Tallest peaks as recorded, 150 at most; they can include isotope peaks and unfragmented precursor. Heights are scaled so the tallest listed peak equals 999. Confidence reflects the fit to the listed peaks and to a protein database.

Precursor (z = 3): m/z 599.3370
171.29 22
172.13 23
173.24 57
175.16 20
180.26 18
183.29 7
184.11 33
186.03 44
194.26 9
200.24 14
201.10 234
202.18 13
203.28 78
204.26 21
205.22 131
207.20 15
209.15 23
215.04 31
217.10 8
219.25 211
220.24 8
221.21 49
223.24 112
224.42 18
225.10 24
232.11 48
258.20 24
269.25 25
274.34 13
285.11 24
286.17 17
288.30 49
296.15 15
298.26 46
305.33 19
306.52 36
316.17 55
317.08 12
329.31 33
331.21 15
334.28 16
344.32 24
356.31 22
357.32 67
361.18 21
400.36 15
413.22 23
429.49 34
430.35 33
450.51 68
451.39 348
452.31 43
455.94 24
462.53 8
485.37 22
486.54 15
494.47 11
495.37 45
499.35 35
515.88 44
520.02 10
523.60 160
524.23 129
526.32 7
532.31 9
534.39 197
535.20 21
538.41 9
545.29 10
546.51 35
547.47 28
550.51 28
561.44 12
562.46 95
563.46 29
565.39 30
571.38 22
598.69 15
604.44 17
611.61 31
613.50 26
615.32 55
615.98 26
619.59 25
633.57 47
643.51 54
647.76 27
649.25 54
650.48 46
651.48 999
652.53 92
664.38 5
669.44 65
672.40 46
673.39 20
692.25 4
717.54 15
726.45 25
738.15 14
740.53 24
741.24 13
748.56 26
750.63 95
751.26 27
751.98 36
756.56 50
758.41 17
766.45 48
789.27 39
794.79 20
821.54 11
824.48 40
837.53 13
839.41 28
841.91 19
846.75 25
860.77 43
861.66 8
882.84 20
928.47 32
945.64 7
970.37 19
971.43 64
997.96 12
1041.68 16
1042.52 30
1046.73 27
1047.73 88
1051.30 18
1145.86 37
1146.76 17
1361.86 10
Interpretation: (itraq8)-EQERQAVAEK(itraq8) - uncertain; or (ac)-ADAEK(itraq8)NAVAEK(itraq8) - outside chance
Different peptides fit this precursor.
Peak assignments for the leading candidate:
y1 451.39
y1 iso1 452.31
b6++ 523.60
a2 534.39
b2 or y2-H2O 562.46
y3 651.48
y3 iso1 652.53
y4 750.63
b6 1046.73
b7 1145.86
b7 iso1 1146.76

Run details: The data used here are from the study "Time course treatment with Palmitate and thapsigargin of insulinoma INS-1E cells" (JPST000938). In terms of species, the sample is from Rattus rattus. Sample conditions: material: INS-1E insulinoma cells; strain: INS-1E. The proteins underwent trypsin digestion. MS instrument: LTQ Orbitrap Velos | fragmentation: CID. MS2 resolution: low (0.5 m/z tolerance).